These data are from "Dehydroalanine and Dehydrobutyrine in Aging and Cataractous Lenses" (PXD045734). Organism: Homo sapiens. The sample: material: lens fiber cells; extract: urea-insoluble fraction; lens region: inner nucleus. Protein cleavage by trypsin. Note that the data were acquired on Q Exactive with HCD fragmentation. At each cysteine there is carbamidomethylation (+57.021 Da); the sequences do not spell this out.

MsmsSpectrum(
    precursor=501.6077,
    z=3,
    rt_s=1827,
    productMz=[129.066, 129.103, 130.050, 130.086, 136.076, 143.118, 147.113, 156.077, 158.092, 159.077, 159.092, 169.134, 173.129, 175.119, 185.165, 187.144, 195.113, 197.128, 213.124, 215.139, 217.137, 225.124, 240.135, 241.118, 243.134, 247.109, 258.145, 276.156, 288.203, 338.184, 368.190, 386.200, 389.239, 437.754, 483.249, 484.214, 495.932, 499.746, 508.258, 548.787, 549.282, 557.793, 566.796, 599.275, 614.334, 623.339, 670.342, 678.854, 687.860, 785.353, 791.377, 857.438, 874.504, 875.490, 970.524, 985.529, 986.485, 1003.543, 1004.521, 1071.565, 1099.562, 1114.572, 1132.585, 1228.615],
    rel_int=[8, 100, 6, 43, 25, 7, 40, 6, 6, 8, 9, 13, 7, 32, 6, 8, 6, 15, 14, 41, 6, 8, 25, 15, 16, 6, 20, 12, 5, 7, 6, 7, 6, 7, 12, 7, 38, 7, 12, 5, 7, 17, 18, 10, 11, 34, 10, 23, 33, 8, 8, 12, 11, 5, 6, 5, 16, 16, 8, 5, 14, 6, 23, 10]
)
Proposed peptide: KEIEETERVLEK (very high)
Mods: none
Chemical formula: C64H111N17O24
Theoretical neutral mass: 1501.7988 Da
Precursor error: +1.7 ppm
Bonds covered: 9 of 11
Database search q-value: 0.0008
Organism: Homo sapiens
Marked peaks:
129.103: y1-H2O
130.086: y1-NH3
147.113: y1
215.139: internal-EI-CO
225.124: internal-EI-H2O
240.135: b2-H2O
241.118: b2-NH3
243.134: internal-EI
258.145: b2
276.156: y2
389.239: y3
437.754: y7++
483.249: b4-NH3
495.932: p-NH3+++
499.746: b8-NH3++
508.258: b8++
548.787: b9-H2O++
549.282: b9-NH3++
557.793: b9++
566.796: y9++
614.334: b10++
623.339: y10++
670.342: b11-NH3++
678.854: b11++
687.860: y11++
874.504: y7
985.529: y8-H2O
1003.543: y8
1114.572: b9
1132.585: y9